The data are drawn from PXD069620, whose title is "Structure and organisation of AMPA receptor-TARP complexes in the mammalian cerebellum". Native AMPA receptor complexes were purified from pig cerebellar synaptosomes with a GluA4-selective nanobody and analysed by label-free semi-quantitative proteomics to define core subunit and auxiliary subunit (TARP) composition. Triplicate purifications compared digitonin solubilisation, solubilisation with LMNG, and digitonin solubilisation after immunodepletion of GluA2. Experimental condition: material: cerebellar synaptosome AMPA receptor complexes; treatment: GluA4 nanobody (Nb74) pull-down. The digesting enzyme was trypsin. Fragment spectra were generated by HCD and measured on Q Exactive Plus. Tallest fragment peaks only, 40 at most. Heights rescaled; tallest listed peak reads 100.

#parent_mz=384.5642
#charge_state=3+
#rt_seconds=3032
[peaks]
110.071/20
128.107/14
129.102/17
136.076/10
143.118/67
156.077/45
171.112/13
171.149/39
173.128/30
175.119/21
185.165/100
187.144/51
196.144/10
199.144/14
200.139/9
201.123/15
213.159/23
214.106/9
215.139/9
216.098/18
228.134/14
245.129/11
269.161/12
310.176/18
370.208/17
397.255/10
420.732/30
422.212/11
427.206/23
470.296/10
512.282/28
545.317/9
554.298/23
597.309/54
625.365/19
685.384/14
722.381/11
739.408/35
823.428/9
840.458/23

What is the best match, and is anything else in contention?
LVVTNLDKLH - confident

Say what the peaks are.
* 156.08 = y1
* 269.16 = y2
* 397.26 = y3
* 512.28 = y4
* 625.37 = y5
* 739.41 = y6
* 370.21 = y6++
* 840.46 = y7
* 420.73 = y7++
* 213.16 = b2
* 722.38 = y6-NH3
* 823.43 = y7-NH3
* 185.17 = a2
* 171.15 = VV-CO internal
* 173.13 = VT-CO internal
* 199.14 = VV internal
* 200.14 = NL-CO internal
* 201.12 = VT internal
* 216.10 = TN internal
* 228.13 = NL internal
* 470.30 = LDKL internal
* 110.07 = immonium H

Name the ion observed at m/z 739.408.
The signal at m/z 739.408 is annotated y6: the last 6 residues (NLDKLH), charge 1+.

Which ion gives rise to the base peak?
At m/z 185.165 the ion is a2, which denotes the first 2 residues (LV), charge 1+, minus CO.